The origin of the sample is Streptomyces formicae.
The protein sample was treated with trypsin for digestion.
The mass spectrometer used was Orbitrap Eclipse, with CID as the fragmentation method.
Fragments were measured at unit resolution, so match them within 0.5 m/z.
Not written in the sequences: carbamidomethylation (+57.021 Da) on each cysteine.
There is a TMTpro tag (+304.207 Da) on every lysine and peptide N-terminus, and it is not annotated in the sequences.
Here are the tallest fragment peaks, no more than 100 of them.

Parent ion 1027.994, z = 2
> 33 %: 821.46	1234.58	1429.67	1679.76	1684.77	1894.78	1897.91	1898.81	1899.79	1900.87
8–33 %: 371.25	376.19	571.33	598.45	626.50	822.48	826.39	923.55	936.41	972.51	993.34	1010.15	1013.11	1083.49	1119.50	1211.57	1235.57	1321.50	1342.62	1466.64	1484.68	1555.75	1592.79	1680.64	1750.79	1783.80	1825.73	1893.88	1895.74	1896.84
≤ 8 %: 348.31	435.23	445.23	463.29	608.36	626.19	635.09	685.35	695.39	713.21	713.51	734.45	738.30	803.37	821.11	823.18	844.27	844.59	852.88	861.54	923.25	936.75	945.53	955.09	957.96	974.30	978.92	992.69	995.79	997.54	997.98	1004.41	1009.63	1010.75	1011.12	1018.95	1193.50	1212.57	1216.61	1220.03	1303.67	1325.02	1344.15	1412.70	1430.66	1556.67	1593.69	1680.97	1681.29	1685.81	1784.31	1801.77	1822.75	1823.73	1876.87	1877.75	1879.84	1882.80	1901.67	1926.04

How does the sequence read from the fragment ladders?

Precursor at m/z 1027.994 and 2+, hence neutral mass 2053.973 Da.

Reading from the C-terminal end, the y series starts at water plus a proton (19.018):
y 371.25: +352.23 = residues not identified by this step
y 571.33: +200.08 = maybe A + E, or L/I + S, or T + V; order not shown
y 734.45: +163.12 = Y
y 821.46: +87.01 = S
y 936.41: +114.95 = D
y 1083.49: +147.08 = F
y 1211.57: +128.08 = Q
y 1342.62: +131.05 = M
y 1429.67: +87.05 = S
y 1592.79: +163.12 = Y
y 1679.76: +86.97 = S
Beyond the last y ion, up to the whole peptide (MH+): 375.22 = A with the terminal +304.21

From a start of one proton (1.007), the b ions read from the N-terminal end:
b1 376.19: +375.18 = A with the terminal +304.21
b2 463.29: +87.10 = S
b3 626.50: +163.21 = Y
b4 713.51: +87.01 = S
b6 972.51: +259.00 = maybe C(+57.02) + V, or M + Q; order not shown
b7 1119.50: +146.99 = F
b8 1234.58: +115.08 = D
b9 1321.50: +86.92 = S
b10 1484.68: +163.18 = Y
b11 1555.75: +71.07 = A
b12 1684.77: +129.02 = E
b13 1783.80: +99.03 = V
The last b ion falls 253.17 short of MH+ minus water, which corresponds to maybe P + R; order not shown

What the steps support is ASYSMQFDSYAEV[gap 253.17]; they leave the rest open.

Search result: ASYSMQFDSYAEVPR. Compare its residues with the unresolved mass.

Gap 253.17 -> PR (253.154)
Peptide mass: 2053.974 Da (calculated).

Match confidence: high
Fragment assignments: 371.25 y_3; 571.33 y_5; 734.45 y_6; 821.46 y_7; 936.41 y_8; 1083.49 y_9; 1211.57 y_10; 1342.62 y_11; 1429.67 y_12; 1592.79 y_13; 1679.76 y_14; 376.19 b_1; 463.29 b_2; 626.50 b_3; 713.51 b_4; 972.51 b_6; 1119.50 b_7; 1234.58 b_8; 1321.50 b_9; 1484.68 b_10; 1555.75 b_11; 1684.77 b_12; 1783.80 b_13; 803.37 y_7-H2O; 1193.50 y_10-H2O; 1412.70 y_12-NH3; 445.23 b_2-H2O; 608.36 b_3-H2O; 695.39 b_4-H2O; 826.39 b_5-H2O; 1216.61 b_8-H2O; 1303.67 b_9-H2O; 1466.64 b_10-H2O; 348.31 a_1; 435.23 a_2; 598.45 a_3; 685.35 a_4; 822.48 y_7 13C; 1212.57 y_10 13C; 1235.57 b_8 13C; 1430.66 y_12 13C; 1556.67 b_11 13C; 1593.69 y_13 13C; 1680.64 y_14 13C; 1685.81 b_12 13C